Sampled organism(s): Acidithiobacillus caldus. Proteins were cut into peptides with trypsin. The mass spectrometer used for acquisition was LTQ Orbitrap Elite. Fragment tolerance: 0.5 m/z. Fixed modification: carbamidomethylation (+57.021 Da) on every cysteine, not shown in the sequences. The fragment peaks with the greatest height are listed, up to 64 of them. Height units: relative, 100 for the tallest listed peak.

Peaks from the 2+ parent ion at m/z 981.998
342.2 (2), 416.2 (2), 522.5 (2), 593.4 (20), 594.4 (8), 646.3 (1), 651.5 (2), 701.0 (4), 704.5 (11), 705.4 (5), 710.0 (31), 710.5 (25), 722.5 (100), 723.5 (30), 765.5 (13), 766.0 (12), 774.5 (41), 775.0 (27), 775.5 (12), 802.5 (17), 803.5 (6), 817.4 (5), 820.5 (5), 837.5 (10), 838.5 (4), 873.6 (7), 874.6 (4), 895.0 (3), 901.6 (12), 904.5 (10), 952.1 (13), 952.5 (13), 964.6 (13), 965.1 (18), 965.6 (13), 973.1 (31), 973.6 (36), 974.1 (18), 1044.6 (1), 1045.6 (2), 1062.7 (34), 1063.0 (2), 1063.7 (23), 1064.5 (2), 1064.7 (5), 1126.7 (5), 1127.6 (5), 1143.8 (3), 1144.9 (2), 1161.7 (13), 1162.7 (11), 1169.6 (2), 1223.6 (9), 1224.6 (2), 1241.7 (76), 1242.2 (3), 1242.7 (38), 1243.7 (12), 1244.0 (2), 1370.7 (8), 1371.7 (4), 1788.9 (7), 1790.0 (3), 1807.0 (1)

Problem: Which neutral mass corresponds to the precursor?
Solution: The neutral mass is 1961.981 Da, from (m/z − 1.00728) × 2.

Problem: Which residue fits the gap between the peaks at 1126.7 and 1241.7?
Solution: Gap: 115.0 | Match: aspartate (D) | Residue mass: 115.0

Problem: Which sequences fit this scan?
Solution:
1. VGGSDETRVPKDEAYLAR, probability 99%

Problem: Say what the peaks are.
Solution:
- y3-NH3+, 342.2
- b5+, 416.2
- y4+, 522.5
- y5+, 593.4
- y5+ isotope, 594.4
- b7+, 646.3
- y12-H2O++, 701.0
- y6-H2O+, 704.5
- y12++, 710.0
- y6+, 722.5
- y6+ isotope, 723.5
- y13-H2O++, 765.5
- y13++ or a8+, 774.5
- b8+, 802.5
- b8+ isotope, 803.5
- y7-NH3+, 820.5
- y7+, 837.5
- y7+ isotope, 838.5
- a9+, 873.6
- b9+, 901.6
- y8+, 965.6
- prec-H2O++, 973.1
- y9-H2O+, 1044.6
- y9-NH3+, 1045.6
- y9+, 1062.7
- b11+, 1126.7
- b11+ isotope, 1127.6
- y10-H2O+, 1143.8
- y10-H2O+ isotope, 1144.9
- y10+, 1161.7
- y10+ isotope, 1162.7
- b12-H2O+, 1223.6
- b12+, 1241.7
- b13+, 1370.7
- b13+ isotope, 1371.7

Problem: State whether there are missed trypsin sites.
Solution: The number of missed sites is 2: after R8 and K11.

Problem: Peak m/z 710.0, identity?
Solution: The m/z 710.0 peak is y12++, meaning the last 12 residues (TRVPKDEAYLAR), charge 2+.

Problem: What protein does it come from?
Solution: Type I restriction-modification system M-subunit-like protein (B1A4M3), residues 423 to 440.

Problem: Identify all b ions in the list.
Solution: b5, b7, b8, b9, b11, b12 and b13.